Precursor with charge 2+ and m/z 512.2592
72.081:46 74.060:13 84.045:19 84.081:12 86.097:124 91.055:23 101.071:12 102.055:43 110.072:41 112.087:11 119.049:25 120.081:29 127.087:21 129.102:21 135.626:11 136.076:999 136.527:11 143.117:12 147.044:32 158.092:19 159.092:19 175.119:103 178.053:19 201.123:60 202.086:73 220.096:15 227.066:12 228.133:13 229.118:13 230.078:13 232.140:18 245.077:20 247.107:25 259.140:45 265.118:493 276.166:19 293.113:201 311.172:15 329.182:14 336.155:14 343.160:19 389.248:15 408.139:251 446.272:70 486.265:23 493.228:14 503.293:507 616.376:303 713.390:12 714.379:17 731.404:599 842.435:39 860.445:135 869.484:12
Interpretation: YEDIGGLTR - 0.99
Cleavages seen: 8 of 8 | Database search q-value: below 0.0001 | Protein's organism: Amycolatopsis mediterranei | Neutral mass: 1022.504 Da
Annotated peaks: 74.060 = immonium T | 84.045 = immonium E-H2O | 86.097 = immonium L/I | 102.055 = immonium E | 112.087 = immonium R-NH3 | 136.076 = immonium Y | 158.092 = y1-NH3 | 175.119 = y1 | 201.123 = internal-DI-CO | 227.066 = internal-ED-H2O | 228.133 = internal-IGG | 229.118 = internal-DI | 245.077 = internal-ED | 259.140 = y2-NH3 | 265.118 = a2 | 276.166 = y2 | 293.113 = b2 | 329.182 = internal-GGLT | 343.160 = internal-DIGG | 389.248 = y3 | 408.139 = b3 | 446.272 = y4 | 486.265 = y5-NH3 | 503.293 = y5 | 616.376 = y6 | 713.390 = y7-H2O | 714.379 = y7-NH3 | 731.404 = y7 | 842.435 = y8-H2O | 860.445 = y8

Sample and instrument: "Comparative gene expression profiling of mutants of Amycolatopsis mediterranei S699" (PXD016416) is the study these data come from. Sample from Amycolatopsis mediterranei S699. The sample: material: cells. enzyme=trypsin. Spectra from Q Exactive.